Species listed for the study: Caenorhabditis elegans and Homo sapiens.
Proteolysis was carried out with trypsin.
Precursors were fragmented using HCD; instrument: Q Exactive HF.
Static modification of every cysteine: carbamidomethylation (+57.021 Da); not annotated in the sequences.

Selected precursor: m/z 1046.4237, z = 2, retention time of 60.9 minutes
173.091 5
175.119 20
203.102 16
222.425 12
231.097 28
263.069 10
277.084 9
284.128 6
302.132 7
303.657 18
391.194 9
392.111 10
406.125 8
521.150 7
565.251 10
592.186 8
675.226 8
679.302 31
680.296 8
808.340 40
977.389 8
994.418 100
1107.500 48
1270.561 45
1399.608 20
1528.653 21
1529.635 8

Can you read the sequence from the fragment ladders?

Precursor neutral mass is 2090.833 Da (m/z 1046.4237, charge state 2+).

From a start of water plus a proton (19.018), the y ions read from the C-terminal end:
y1 175.119: +156.101 = R
y3 391.194: +216.075 = perhaps D + T, or E + S (order unknown)
y5 565.251: +174.057 = perhaps S + S
y6 679.302: +114.051 = N
y7 808.340: +129.038 = E
y8 994.418: +186.078 = W
y9 1107.500: +113.082 = L/I
y10 1270.561: +163.061 = Y
y11 1399.608: +129.047 = E
y12 1528.653: +129.045 = E
From: last y ion; to: whole peptide (MH+); difference: 563.19 = a gap, left open

b-ion ladder, read starting at the N-terminus, from a single proton (1.007):
b2 231.097: +230.090 = perhaps E + T, or M + V (order unknown)
b3 302.132: +71.035 = A

The complement of y 1528.653 lies 262.06 from b 302.132: perhaps D + M(+15.99), or M + M (order unknown)

From these steps alone: [230.090]A[262.06]EEYLWEN[174.057][216.075]R. I and L are not distinguished.

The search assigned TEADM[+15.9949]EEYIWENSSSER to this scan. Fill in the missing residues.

TE weighs 230.090, for the gap of 230.090.
DM[+15.9949] weighs 262.062, for the gap of 262.06.
SS weighs 174.064, for the gap of 174.057.
SE weighs 216.075, for the gap of 216.075.
The peptide's calculated mass is 2090.837 Da.

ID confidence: 99%
Annotated peaks:
y1 175.119
a2 203.102
b2 231.097
internal DM[+15.9949] 263.069
internal M[+15.9949]E 277.084
b3-H2O 284.128
b3 302.132
y3 391.194
internal DM[+15.9949]E 392.111
internal M[+15.9949]EE 406.125
internal DM[+15.9949]EE 521.150
y5 565.251
b6-H2O 675.226
y6 679.302
y7 808.340
y8-NH3 977.389
y8 994.418
y9 1107.500
y10 1270.561
y11 1399.608
y12 1528.653